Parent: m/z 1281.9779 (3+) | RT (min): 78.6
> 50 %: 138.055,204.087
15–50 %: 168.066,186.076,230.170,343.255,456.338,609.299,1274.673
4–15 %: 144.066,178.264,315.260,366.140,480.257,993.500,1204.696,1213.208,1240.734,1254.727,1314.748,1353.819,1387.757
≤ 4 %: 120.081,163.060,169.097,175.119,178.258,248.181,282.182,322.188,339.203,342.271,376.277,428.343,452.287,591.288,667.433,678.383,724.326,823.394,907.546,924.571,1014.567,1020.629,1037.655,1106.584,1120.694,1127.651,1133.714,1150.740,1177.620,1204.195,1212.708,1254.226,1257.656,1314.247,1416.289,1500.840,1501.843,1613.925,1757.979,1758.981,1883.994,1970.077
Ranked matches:
  (+229.16)-ILPN(+1419.50)GSLLLPAIGIVDEGTFR [0.90]
Modified residues: a TMT 6/10/11-plex tag on the N-terminus and an N-glycan of composition HexNAc3Hex5 on N4 | Calculated mass: 3842.9013 Da | Precursor error: +2.7 ppm | Intensity explained: 89% | Bonds covered: 16 of 20 | Order not fixed by the main ion series: P3-N4, G5-S6, G13-I14, G18-T19
Interpreted peaks:
120.081	imm(F)
138.055	ox HexNAc fragment
144.066	ox HexNAc fragment
168.066	ox HexNAc-2H2O
169.097	internal PA
175.119	y1
186.076	ox HexNAc-H2O
204.087	ox HexNAc
230.170	tag ion
282.182	internal LPA
315.260	a1
322.188	y2
339.203	internal PAIG
343.255	b1
366.140	ox HexHexNAc
428.343	a2
452.287	internal PAIGI
456.338	b2
480.257	y4
591.288	y5-H2O
609.299	y5
667.433	b4
724.326	y6
823.394	y7
907.546	b7-NH3
924.571	b7
993.500	y9
1020.629	b8-NH3
1037.655	b8
1106.584	y10
1133.714	b9-NH3
1150.740	b9
1177.620	y11
1212.708	Y0++
1213.208	Y0++ iso1
1257.656	y12-NH3
1274.673	y12
1314.247	Y1++
1314.748	Y1++ iso1
1387.757	y13
1500.840	y14
1501.843	y14 iso1
1613.925	y15
1757.979	y17
1758.981	y17 iso1

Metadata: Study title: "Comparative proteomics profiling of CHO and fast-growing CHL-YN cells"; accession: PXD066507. Species sampled: Cricetulus griseus. The study compares the proteomes of antibody-producing Chinese hamster lung (CHL-YN) cells, antibody-producing CHO-K1 cells and Chinese hamster lung tissue. The aim is to find which features of the fast-growing CHL-YN host come from the tissue and which are unique to the cell line. Biological triplicates of each group were TMT10plex-labelled, pooled and fractionated into 24 fractions, so each run holds all groups. Sample conditions: tmt channels: CHO-K1-IgG cells, CHL-YN-IgG cells, lung tissue (triplicates); fraction: 12. Proteins were proteolysed with trypsin. Spectra from Orbitrap Fusion Lumos, fragmentation method HCD.